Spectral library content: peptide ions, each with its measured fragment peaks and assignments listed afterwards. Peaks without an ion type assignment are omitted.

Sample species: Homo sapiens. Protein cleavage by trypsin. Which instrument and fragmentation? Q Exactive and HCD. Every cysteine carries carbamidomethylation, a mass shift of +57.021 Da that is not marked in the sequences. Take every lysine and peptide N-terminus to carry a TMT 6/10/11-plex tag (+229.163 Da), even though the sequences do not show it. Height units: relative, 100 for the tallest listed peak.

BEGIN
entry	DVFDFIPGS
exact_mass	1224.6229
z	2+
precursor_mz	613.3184
#mass | I(rel) | label
106.050 | 1 | y1
120.081 | 24 | imm(F)
145.061 | 6 | y2-H2O
155.081 | 44 | int PG
163.071 | 3 | y2
230.170 | 11 | intact tag
242.113 | 21 | y3-H2O
260.124 | 73 | y3
345.197 | 26 | b1
416.270 | 8 | a2
444.265 | 15 | b2
563.338 | 3 | a3
591.333 | 8 | b3
688.349 | 1 | b4-H2O
706.359 | 100 | b4
825.433 | 12 | a5
853.427 | 20 | b5
938.517 | 2 | a6
966.508 | 1 | b6
END
Confidence in the match: 99%